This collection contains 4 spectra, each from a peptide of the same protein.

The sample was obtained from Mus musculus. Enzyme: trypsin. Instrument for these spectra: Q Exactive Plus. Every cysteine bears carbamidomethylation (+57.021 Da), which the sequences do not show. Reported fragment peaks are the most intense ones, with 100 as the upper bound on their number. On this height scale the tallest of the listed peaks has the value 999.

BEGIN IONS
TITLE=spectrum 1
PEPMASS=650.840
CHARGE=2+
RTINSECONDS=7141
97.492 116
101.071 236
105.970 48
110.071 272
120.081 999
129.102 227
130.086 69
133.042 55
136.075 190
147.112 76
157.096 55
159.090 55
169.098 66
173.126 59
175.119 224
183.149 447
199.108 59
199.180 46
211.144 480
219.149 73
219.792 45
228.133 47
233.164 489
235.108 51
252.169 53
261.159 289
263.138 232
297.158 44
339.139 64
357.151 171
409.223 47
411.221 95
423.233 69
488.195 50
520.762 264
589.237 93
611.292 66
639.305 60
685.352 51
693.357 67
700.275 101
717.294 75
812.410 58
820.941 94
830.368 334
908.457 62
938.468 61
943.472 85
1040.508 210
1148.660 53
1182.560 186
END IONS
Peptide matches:
1. LFPLIQTMHSN: 0.99
Identified fragments: imm Q (101.071), imm H (110.071), imm F (120.081), int PL-CO (183.149), int PL (211.144), a2 (233.164), b2 (261.159), y3-H2O (339.139), y3 (357.151), y4 (488.195), y9++ (520.762), y5 (589.237), y6-NH3 (700.275), y6 (717.294), y7 (830.368), y8 (943.472), y9 (1040.508)

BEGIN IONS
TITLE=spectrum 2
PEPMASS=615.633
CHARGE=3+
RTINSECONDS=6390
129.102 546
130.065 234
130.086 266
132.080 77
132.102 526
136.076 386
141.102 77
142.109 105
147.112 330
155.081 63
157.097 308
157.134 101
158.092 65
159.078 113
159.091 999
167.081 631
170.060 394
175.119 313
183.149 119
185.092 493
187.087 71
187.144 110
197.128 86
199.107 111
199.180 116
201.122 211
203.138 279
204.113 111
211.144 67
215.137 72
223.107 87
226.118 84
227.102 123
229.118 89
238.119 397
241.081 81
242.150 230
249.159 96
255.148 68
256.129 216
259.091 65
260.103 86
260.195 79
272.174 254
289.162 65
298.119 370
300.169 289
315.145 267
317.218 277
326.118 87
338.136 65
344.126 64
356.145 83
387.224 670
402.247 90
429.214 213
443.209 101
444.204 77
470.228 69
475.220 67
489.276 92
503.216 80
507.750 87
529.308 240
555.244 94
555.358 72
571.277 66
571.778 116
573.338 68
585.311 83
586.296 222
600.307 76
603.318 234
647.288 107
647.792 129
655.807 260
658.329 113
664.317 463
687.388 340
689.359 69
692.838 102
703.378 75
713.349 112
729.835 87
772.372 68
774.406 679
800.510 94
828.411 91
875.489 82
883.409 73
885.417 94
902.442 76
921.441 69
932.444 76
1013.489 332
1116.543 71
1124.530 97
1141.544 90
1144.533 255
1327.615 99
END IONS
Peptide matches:
1. WQQGGRPQGFQGMPSAL: 0.99
Identified fragments: y1 (132.102), imm W (159.091), y2 (203.138), int PSA-H2O (238.119), int PSA (256.129), b2-NH3 (298.119), b2 (315.145), y4 (387.224), b10++ (571.778), b12-NH3++ (655.807), b12++ (664.317), y14-H2O++ (692.838), b6 (713.349), b13++ (729.835), b8-NH3 (921.441), b10-H2O (1124.530), b12 (1327.615)

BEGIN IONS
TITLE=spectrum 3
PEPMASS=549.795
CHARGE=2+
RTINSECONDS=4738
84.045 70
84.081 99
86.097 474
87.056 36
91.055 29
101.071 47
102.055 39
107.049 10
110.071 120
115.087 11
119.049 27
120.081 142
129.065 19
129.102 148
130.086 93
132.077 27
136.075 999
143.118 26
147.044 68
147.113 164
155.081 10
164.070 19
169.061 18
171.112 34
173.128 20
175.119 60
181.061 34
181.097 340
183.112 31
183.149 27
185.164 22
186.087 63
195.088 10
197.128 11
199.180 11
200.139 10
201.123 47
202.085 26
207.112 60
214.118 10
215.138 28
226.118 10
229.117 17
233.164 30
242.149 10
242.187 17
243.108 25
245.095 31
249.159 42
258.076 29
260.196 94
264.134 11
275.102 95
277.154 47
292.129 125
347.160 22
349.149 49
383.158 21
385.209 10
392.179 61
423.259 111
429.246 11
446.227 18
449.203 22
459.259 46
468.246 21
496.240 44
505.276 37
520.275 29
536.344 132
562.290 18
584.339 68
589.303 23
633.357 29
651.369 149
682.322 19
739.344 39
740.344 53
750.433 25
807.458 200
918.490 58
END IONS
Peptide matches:
1. YQGVN(+0.98)LYIK: 0.99
Identified fragments: imm Q-NH3 (84.045), imm K-NH3 (84.081), imm L/I (86.097), imm Q (101.071), y1-H2O (129.102), y1-NH3 (130.086), imm Y (136.075), y1 (147.113), int QG (186.087), int N(+0.98)L-CO (201.123), int N(+0.98)L (229.117), y2-H2O (242.187), int LY-CO (249.159), y2 (260.196), a2 (264.134), b2-NH3 (275.102), int LY (277.154), b2 (292.129), b3 (349.149), int GVN(+0.98)L (385.209), int N(+0.98)LY (392.179), y3 (423.259), y4 (536.344), y5 (651.369), y6 (750.433), y7 (807.458), y8-NH3 (918.490)

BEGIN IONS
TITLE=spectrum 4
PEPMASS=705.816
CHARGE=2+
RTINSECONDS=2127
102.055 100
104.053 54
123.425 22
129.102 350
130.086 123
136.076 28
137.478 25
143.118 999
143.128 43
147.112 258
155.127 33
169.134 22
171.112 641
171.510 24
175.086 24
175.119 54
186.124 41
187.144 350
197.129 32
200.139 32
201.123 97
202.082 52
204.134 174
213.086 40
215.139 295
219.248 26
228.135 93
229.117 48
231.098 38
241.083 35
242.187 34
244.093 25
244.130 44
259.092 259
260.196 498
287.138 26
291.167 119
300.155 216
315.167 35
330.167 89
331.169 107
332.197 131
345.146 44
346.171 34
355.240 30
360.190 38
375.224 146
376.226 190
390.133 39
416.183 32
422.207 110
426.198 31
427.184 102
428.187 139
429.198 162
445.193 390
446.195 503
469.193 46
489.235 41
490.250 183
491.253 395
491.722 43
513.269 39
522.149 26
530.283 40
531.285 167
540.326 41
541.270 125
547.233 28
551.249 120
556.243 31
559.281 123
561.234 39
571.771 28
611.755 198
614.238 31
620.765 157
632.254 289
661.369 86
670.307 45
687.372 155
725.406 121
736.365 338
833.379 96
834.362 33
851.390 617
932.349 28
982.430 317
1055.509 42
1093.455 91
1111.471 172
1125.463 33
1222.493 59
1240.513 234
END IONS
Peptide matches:
1. AVEEMN(+0.98)GKEMSGK: 0.99
Identified fragments: imm E (102.055), imm M (104.053), y1-H2O (129.102), y1-NH3 (130.086), a2 (143.118), y1 (147.112), b2 (171.112), y2-H2O (186.124), int VE-CO (201.123), y2 (204.134), int VE (229.117), int EE-CO (231.098), int EE-H2O (241.083), int EE (259.092), y3 (291.167), b3 (300.155), int GKE (315.167), y6-H2O++ (331.169), int EEM (390.133), y4 (422.207), y8++ (426.198), b4 (429.198), y9++ (491.722), y10-H2O++ (547.233), y5 (551.249), y10++ (556.243), y11-H2O++ (611.755), y11++ (620.765), y7 (736.365), y8-H2O (833.379), y8-NH3 (834.362), y8 (851.390), y9 (982.430), y10-H2O (1093.455), y10 (1111.471), y11-H2O (1222.493), y11 (1240.513)

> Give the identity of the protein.
Polyadenylate-binding protein (Pabpc4, Q6PHQ9).

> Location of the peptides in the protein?
AVEEMNGKEMSGK (247-259), YQGVNLYIK (291-299), WQQGGRPQGFQGMPSAL (437-453), LFPLIQTMHSN (591-601).

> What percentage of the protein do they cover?
Coverage = 50/660 residues = 8%.